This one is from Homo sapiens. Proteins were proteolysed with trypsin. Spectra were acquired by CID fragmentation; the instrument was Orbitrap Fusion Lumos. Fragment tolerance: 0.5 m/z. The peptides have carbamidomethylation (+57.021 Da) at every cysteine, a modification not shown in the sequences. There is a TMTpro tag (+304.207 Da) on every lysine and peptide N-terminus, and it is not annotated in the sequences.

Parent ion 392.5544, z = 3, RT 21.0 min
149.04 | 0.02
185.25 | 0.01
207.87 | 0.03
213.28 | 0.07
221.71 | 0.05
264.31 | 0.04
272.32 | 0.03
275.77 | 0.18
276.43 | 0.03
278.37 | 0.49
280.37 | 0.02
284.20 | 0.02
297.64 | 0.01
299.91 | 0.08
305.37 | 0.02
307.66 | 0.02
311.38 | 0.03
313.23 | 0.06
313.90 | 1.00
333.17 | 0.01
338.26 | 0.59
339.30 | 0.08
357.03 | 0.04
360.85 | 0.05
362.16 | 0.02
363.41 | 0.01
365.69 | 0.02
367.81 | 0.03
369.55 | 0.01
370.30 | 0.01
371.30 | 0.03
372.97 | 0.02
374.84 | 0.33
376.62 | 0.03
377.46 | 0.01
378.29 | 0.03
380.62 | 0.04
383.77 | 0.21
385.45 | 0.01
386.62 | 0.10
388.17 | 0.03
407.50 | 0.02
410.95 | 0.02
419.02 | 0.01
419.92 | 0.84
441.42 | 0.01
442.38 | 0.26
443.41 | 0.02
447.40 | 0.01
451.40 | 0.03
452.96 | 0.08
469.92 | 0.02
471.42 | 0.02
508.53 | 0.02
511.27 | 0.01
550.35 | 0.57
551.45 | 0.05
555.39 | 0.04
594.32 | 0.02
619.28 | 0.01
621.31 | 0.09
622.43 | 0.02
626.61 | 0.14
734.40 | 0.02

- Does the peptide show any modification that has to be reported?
  No modifications to list.

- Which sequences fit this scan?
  {"HLAPDYR": 0.95}

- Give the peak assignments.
  338.26 [y2+], 550.35 [y4+], 275.77 [y4++], 621.31 [y5+], 311.38 [y5++], 367.81 [y6++], 442.38 [b1+], 221.71 [b1++], 555.39 [b2+], 278.37 [b2++], 626.61 [b3+], 313.90 [b3++], 419.92 [b5++], 386.62 [precursor-H2O+++], 443.41 [b1+ 13C], 551.45 [y4+ 13C], 622.43 [y5+ 13C]

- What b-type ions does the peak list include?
  b1, b2, b3 and b5.

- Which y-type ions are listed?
  y2, y4, y5 and y6.

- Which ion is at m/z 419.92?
  Ion b5++ is the peak at m/z 419.92: the first 5 residues (HLAPD), charge 2+.

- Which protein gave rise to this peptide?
  Glycine amidinotransferase, mitochondrial (GATM, P50440), residues 284 to 290.